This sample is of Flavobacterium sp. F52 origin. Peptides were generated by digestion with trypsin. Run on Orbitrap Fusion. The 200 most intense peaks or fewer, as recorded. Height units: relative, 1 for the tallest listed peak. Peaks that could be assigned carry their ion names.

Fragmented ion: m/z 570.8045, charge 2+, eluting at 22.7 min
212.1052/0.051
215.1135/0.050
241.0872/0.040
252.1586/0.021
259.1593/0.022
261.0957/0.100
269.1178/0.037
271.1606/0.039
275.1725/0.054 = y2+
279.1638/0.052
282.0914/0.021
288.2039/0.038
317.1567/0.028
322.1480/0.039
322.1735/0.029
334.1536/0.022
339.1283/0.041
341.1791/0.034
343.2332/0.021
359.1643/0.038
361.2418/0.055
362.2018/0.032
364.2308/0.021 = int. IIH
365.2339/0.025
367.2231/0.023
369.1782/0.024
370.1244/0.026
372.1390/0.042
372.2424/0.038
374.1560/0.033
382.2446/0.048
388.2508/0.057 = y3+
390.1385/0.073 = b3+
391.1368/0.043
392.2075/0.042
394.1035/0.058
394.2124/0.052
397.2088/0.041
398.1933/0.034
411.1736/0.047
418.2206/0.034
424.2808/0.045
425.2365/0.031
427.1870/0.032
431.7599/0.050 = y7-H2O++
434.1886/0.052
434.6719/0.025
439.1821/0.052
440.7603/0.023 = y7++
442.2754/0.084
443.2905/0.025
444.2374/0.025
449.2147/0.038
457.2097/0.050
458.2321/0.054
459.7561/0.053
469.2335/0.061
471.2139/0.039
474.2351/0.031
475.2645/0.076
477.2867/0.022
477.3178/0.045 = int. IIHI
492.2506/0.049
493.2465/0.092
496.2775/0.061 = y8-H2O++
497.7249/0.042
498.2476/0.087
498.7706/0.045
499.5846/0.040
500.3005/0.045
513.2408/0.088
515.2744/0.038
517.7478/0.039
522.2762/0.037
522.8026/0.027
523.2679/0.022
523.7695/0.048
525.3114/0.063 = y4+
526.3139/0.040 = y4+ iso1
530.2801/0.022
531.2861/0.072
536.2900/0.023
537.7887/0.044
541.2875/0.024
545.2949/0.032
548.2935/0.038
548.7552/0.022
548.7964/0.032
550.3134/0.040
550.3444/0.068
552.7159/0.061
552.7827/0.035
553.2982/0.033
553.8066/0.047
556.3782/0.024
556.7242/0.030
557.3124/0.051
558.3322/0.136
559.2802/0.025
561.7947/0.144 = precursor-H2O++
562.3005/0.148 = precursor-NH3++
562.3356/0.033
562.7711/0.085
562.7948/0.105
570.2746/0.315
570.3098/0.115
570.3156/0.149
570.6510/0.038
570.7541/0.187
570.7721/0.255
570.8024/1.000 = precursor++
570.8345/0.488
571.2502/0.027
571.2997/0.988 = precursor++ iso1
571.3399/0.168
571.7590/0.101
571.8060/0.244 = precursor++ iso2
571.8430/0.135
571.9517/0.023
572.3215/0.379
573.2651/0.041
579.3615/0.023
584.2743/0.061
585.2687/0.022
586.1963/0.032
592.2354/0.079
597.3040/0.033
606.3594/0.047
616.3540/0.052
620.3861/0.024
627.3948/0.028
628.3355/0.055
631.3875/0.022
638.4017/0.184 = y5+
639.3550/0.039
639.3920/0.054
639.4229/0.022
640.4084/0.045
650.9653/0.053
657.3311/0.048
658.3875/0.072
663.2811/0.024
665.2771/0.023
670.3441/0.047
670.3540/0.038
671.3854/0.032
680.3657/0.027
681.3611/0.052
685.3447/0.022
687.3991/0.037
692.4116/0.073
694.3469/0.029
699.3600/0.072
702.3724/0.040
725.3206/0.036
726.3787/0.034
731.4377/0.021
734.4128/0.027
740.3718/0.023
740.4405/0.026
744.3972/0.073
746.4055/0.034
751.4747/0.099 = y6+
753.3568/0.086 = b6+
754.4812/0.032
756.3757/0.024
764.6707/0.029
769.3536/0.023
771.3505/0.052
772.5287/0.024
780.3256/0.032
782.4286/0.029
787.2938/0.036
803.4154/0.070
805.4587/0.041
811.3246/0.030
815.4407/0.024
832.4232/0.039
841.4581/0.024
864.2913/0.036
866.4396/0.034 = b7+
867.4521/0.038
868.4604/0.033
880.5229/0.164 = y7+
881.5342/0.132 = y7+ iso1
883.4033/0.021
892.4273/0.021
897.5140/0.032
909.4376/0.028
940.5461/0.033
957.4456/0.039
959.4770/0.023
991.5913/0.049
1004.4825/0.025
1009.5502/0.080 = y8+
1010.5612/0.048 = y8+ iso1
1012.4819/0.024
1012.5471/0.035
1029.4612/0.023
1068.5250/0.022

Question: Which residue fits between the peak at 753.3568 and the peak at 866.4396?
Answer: Difference 113.0828, in line with leucine or isoleucine (L/I) (residue mass 113.0841).

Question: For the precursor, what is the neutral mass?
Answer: 1139.594 Da = 2 × (m/z − 1.00728).

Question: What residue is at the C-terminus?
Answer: That is lysine (K).

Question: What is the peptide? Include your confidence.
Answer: MEEIIHIQK, probability 99%

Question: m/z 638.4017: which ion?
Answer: The signal at m/z 638.4017 is annotated y5+: the last 5 residues (IHIQK), charge 1+.

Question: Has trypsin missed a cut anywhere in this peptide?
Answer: No missed sites.